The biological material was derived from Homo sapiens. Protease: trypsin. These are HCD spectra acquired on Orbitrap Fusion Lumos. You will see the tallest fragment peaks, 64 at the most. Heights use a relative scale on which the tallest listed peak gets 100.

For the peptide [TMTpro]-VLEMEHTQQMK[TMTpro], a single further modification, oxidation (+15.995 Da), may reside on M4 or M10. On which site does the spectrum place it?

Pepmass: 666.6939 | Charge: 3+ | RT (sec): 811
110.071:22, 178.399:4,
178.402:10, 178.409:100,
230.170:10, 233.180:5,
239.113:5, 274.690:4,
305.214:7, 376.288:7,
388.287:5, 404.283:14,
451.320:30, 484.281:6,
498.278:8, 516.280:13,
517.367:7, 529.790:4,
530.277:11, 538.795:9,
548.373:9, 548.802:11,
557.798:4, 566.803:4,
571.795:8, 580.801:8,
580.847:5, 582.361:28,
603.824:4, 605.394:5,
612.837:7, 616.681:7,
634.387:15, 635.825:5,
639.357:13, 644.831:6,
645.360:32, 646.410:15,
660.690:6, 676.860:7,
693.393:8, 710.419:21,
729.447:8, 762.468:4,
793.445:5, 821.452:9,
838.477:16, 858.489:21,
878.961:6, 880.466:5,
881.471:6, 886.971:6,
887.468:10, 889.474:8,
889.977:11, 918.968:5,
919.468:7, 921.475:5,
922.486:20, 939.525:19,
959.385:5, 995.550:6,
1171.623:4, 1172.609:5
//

A fit to y2 at 582.361, y3 at 710.419 and b5 at 922.486 is obtained with M4 and not with M10. site: M4 | peptide: [TMTpro]-VLEM[Oxidation]EHTQQMK[TMTpro].

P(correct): 0.99
Assignments:
110.071: imm(H)
305.214: cleaved tag
376.288: a1
404.283: b1
451.320: y1
517.367: b2
529.790: y6-H2O(2+)
530.277: b6(2+)
538.795: y6(2+)
571.795: b7-H2O(2+)
580.801: b7(2+)
582.361: y2
635.825: b8-H2O(2+)
644.831: b8(2+)
645.360: precursor-CH4SO(3+)
646.410: b3
660.690: precursor-H2O(3+)
693.393: y3-NH3
710.419: y3
729.447: b4-CH4SO
793.445: b4
821.452: y4-NH3
838.477: y4
858.489: b5-CH4SO
922.486: b5
939.525: y5
995.550: b6-CH4SO